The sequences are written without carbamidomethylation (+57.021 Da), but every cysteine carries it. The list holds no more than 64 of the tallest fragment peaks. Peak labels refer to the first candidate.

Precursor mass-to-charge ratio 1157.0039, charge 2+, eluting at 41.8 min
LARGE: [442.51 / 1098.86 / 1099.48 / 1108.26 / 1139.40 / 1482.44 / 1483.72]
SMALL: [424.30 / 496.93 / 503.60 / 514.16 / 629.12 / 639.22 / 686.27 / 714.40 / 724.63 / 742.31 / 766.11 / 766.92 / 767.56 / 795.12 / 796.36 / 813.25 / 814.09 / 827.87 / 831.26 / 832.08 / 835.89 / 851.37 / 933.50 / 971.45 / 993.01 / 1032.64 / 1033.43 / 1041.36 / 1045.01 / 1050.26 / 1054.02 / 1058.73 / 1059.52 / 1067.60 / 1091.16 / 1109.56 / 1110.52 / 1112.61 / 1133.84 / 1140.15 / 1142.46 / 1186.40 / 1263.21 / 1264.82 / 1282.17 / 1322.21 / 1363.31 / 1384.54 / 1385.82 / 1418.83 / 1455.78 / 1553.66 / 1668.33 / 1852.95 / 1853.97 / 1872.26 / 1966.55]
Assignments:
mz,ion
442.51,y4
933.50,y8
1032.64,y9 +V
1385.82,y12 +S[+79.9663]GE
1482.44,y13 +P
1553.66,y14 +A
971.45,y17^2 +CDL
831.26,b7
424.30,y4-H2O
1384.54,y13-H3PO4
1455.78,y14-H3PO4
514.16,b4-H2O
629.12,b5-H2O
742.31,b6-H2O
813.25,b7-H2O
1853.97,b16-H2O
1108.26,parent-H3PO4^2
Candidate: EQNCDLAPS[+79.9663]GEVS[+79.9663]PVKPLGR
Estimated confidence: 0.99
Competing matches: none
Elemental formula: C90H151N27O38P2S; Theoretical neutral mass: 2311.9909 Da; Matched intensity: 28%; Bond coverage: 7 of 19; Source protein: Microprocessor complex subunit DGCR8 (Dgcr8, Q9EQM6); Taxon: Mus musculus; Measured neutral mass: 2311.993 Da; Order not fixed by the main ion series: E1-N3, C4-L6, S9-E11, S13-K16, P17-R20

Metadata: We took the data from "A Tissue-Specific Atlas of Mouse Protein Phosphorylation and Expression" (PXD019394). The sample was sourced from Mus musculus. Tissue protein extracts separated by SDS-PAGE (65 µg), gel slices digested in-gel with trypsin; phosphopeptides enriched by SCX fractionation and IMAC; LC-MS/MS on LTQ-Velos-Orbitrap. Recorded for this sample: run type: fraction series; material: testis; extract: phosphopeptides, SCX-IMAC enrichment; fraction: 5. The digestion used trypsin. Precursor fragmentation: CID. Fragments were measured at unit resolution, so match them within 0.5 m/z.